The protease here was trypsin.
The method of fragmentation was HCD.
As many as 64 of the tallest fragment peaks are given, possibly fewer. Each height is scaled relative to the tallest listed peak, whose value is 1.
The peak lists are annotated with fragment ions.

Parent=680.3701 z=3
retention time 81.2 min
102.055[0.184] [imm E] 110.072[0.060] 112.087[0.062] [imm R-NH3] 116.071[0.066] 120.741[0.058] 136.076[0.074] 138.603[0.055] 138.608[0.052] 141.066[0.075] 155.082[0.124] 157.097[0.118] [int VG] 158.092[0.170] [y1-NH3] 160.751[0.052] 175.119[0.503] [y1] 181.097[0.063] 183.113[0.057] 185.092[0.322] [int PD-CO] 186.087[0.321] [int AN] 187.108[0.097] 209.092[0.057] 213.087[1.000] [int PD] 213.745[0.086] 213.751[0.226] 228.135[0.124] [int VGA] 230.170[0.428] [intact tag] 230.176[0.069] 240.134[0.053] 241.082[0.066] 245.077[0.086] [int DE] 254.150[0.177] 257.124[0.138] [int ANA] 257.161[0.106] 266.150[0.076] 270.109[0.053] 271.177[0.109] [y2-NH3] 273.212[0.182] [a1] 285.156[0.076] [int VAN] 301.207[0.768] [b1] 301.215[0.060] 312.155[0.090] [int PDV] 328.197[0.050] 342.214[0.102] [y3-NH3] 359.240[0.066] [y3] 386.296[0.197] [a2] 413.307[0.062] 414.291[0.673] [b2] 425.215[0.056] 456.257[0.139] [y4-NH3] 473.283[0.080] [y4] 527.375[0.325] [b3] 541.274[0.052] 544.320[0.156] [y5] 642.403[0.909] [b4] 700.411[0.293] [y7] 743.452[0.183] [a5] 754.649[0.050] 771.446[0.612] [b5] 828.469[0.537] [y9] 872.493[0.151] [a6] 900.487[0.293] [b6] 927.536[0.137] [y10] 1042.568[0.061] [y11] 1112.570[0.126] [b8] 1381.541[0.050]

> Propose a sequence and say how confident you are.
[+229.1629]-AILDEEPDVGAGVANALR
Estimated confidence: 99%